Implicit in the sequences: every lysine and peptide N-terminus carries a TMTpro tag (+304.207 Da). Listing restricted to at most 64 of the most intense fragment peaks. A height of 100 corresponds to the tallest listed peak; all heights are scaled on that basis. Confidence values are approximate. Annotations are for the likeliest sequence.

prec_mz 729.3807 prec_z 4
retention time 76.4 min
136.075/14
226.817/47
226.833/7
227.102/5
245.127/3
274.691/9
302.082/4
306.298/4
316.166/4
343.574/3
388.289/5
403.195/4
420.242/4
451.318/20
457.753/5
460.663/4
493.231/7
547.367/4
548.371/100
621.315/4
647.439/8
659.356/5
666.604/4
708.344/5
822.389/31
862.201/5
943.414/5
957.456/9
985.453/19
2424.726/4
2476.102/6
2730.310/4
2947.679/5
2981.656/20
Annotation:
| m/z | ion |
|---|---|
| 451.318 | y1 |
| 548.371 | y2 |
| 274.691 | y2++ |
| 647.439 | y3 |
| 420.242 | b1 |
| 621.315 | b3 |
| 708.344 | b4 |
| 822.389 | b5 |
| 985.453 | b6 |
| 957.456 | a6 |
| 227.102 | internal-PE |
| 245.127 | internal-PF |
| 316.166 | internal-PFA |
| 403.195 | internal-PFAS |
| 136.075 | immonium Y |
Sequence: DSNSNYPFASPEGEAGVQLVPK
Conf.: 90%
Molecular formula: C117[13C]14H202N28[15N]4O42; Bonds covered: 8 of 21; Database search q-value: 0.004; Observed mass: 2913.494 Da

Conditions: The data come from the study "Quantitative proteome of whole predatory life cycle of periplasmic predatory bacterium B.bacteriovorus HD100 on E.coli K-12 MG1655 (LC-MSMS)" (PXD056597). The biological material was derived from Bdellovibrio bacteriovorus HD100. Sample details: strain: HD100 and K-12 MG1655; material: cell pellet; genotype: wild type; medium: Ca/HEPES buffer. Proteins were proteolysed with trypsin. Mass spectrometer: Orbitrap Fusion Lumos.